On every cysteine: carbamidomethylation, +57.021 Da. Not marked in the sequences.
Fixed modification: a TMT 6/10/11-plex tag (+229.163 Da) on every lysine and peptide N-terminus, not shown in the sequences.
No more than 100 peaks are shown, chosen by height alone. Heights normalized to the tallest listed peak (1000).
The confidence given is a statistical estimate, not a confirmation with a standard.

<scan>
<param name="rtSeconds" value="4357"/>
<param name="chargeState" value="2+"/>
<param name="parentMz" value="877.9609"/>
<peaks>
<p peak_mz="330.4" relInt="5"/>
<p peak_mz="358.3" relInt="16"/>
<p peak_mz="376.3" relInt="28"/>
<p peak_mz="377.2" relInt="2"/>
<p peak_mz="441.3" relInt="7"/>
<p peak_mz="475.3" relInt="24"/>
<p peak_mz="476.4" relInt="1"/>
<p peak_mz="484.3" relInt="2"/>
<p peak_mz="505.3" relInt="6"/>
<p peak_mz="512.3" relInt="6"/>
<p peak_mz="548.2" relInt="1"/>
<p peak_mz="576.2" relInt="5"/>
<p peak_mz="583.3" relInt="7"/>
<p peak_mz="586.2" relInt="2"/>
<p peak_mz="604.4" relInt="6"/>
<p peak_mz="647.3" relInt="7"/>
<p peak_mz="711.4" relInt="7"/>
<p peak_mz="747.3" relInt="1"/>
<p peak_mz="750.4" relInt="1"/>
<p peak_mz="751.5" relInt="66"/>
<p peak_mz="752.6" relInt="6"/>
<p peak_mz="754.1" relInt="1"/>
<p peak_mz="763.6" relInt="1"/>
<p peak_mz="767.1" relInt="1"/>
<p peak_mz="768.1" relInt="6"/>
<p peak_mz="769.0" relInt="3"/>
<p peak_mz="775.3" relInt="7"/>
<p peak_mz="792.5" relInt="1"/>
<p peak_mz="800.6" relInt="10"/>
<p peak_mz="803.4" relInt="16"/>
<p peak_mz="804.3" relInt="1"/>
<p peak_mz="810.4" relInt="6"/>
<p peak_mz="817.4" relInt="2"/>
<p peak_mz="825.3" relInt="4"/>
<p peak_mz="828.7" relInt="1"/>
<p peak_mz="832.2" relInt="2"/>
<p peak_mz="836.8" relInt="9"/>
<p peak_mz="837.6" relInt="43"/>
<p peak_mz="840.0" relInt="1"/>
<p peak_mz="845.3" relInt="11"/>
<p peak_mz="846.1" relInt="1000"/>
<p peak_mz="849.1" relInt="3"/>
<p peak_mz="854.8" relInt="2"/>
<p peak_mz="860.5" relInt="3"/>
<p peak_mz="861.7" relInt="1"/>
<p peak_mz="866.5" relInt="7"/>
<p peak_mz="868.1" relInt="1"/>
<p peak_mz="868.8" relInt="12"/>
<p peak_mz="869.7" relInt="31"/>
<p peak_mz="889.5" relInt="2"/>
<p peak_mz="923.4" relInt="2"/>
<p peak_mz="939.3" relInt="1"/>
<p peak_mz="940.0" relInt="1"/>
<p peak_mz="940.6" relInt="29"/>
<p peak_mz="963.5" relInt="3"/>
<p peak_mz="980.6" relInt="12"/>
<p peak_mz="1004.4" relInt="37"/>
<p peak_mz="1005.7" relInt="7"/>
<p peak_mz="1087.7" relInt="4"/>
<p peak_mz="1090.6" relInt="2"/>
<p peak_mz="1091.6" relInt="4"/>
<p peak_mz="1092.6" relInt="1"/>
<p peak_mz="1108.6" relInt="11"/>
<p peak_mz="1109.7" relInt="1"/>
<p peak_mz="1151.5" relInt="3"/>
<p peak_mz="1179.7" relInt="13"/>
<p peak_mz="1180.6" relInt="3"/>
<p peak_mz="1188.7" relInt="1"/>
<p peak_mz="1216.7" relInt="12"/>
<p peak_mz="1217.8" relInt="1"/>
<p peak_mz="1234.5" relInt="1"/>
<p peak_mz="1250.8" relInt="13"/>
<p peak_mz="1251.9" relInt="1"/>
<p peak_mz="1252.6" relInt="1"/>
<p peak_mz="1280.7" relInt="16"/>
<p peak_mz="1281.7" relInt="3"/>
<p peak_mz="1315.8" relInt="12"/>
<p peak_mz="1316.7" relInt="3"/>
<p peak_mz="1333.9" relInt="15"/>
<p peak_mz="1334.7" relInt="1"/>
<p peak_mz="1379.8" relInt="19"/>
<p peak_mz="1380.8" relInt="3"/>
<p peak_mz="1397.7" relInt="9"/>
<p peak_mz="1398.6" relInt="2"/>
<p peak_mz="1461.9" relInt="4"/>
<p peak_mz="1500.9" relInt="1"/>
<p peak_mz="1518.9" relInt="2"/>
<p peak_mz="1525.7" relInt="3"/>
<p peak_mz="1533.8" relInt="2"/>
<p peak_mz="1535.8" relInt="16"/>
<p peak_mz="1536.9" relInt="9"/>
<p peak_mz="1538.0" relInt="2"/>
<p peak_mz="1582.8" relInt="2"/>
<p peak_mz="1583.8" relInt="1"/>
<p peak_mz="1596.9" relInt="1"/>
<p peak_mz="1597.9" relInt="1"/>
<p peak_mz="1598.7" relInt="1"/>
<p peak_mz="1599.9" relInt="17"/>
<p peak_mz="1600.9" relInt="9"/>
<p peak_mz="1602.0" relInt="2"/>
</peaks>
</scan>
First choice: QM[Oxidation]AAQNDFEVK
Confidence: 99%
Also possible: none close
PTMs: oxidation on M2
Chemical formula: C70[13C]8H125N17[15N]2O24S
Share of listed intensity explained: 10%
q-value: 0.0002
Precursor neutral mass: 1753.907 Da
Stretches of unproven order: Q1-D7, F8-E9
Fragment assignments: y1 376.3, y2 475.3, y4 751.5, b7 1004.4, y1 isotope 377.2, y2 isotope 476.4, y4 isotope 752.6

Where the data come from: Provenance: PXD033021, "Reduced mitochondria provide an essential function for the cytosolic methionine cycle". Taxon: Paratrimastix pyriformis. Sample conditions: material: cells; tmt channels: differential centrifugation subcellular fractions (LOPIT). The peptides result from digestion with trypsin. Run on Orbitrap Fusion, fragmented with CID. MS2 resolution: low (0.5 m/z tolerance).